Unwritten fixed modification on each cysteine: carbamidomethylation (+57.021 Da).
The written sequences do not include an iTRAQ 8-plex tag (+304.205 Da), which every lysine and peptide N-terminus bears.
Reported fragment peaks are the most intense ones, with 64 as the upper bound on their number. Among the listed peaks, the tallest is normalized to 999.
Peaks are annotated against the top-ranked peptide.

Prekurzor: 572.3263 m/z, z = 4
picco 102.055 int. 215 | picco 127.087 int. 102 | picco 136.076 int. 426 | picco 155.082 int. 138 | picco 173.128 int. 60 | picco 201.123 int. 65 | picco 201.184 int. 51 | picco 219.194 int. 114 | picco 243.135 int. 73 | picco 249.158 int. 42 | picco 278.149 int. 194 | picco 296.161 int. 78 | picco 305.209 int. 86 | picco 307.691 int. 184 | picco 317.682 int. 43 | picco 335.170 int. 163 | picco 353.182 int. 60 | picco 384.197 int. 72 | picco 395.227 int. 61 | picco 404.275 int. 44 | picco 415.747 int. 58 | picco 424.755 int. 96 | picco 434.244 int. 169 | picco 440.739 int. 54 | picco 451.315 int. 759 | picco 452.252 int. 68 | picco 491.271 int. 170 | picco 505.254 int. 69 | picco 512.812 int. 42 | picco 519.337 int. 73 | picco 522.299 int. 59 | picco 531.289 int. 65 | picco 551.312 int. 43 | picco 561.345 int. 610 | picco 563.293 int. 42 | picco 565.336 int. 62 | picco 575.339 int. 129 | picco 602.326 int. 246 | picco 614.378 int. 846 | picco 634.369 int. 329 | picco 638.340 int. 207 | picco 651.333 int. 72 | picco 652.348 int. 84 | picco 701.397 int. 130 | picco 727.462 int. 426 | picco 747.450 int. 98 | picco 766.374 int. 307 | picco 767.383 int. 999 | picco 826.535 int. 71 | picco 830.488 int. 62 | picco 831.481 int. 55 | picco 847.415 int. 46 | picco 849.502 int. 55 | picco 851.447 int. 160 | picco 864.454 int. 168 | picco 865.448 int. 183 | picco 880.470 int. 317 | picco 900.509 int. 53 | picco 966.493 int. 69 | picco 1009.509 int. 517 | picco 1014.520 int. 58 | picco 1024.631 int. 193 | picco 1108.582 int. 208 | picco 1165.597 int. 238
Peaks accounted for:
  451.315 y(1) +K
  614.378 y(2) +Y
  307.691 y(2)^2
  727.462 y(3) +I
  826.535 y(4) +V
  1024.631 y(6) +PT
  512.812 y(6)^2
  561.345 y(7)^2 +P
  491.271 b(2) +EG
  638.340 b(3) +F
  767.383 b(4) +E
  880.470 b(5) +L
  1009.509 b(6) +E
  1108.582 b(7) +V
  1165.597 b(8) +G
  127.087 int. GP-CO
  155.082 int. GP
  173.128 int. TV-CO
  201.123 int. TV
  243.135 int. EL
  278.149 int. PPT-H2O
  296.161 int. PPT
  353.182 int. GPPT
  395.227 int. PPTV
  102.055 Imm-E
  136.076 Imm-Y
  305.209 whole tag
Sequence: EGFELEVGPPTVIYK (99%)
Modifications: only the fixed ones
Formula: C93[13C]14H168N22[15N]2O30
Error: -0.3 ppm
Intensity explained: 67%
Taxon: Phaeodactylum tricornutum
Precursor neutral mass: 2285.276 Da
Order taken from the database: E1-G2, P10-T11

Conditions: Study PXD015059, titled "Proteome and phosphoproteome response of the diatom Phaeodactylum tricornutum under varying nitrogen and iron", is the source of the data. Sample from Phaeodactylum tricornutum. Digestion of the proteins employed trypsin. The data come from LTQ Orbitrap Velos.